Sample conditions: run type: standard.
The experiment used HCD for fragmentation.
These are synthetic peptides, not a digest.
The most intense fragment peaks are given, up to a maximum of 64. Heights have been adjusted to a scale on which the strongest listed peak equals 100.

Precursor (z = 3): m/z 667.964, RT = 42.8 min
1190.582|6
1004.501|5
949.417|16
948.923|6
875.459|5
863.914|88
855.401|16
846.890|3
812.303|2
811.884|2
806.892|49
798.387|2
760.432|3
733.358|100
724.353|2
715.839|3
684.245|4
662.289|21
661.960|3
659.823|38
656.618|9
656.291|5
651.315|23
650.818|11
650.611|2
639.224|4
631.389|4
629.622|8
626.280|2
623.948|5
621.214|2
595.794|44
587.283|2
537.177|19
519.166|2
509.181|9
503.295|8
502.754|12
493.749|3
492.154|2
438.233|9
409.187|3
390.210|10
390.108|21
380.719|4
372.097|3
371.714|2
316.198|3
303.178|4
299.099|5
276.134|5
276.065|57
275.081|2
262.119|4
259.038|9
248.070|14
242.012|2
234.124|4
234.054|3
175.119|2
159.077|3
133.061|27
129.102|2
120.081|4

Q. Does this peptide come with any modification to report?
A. Yes. Modification list: carbamidomethylation on C2.

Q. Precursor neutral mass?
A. Applying (m/z − 1.00728) × 3 yields 2000.870 Da.

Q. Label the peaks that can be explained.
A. 175.119 y_1 +R, 303.178 y_3 +GA, 390.210 y_4 +S, 503.295 y_5 +L, 631.389 y_6 +K, 316.198 y_6^2, 760.432 y_7 +E, 380.719 y_7^2, 875.459 y_8 +D, 438.233 y_8^2, 1004.501 y_9 +E, 502.754 y_9^2, 1190.582 y_10 +W, 595.794 y_10^2, 659.823 y_11^2 +Q, 733.358 y_12^2 +F, 806.892 y_13^2 +F, 863.914 y_14^2 +N, 629.622 y_15^3 +C[Carbamidomethyl], 276.065 b_2 +DC[Carbamidomethyl], 390.108 b_3 +N, 537.177 b_4 +F, 684.245 b_5 +F, 812.303 b_6 +Q, 371.714 y_7-H2O^2, 493.749 y_9-H2O^2, 587.283 y_10-NH3^2, 650.818 y_11-H2O^2, 651.315 y_11-NH3^2, 724.353 y_12-H2O^2, 855.401 y_14-NH3^2, 372.097 b_3-H2O, 519.166 b_4-H2O, 248.070 a_2, 509.181 a_4, 661.960 p-H2O^3, 662.289 p-NH3^3, 234.124 internal NF-CO, 262.119 internal NF, 275.081 internal C[Carbamidomethyl]N, 276.134 internal FQ, 409.187 internal NFF, 120.081 F immonium

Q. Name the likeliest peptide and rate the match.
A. DC[Carbamidomethyl]NFFQWEDEKLSGAR (0.99)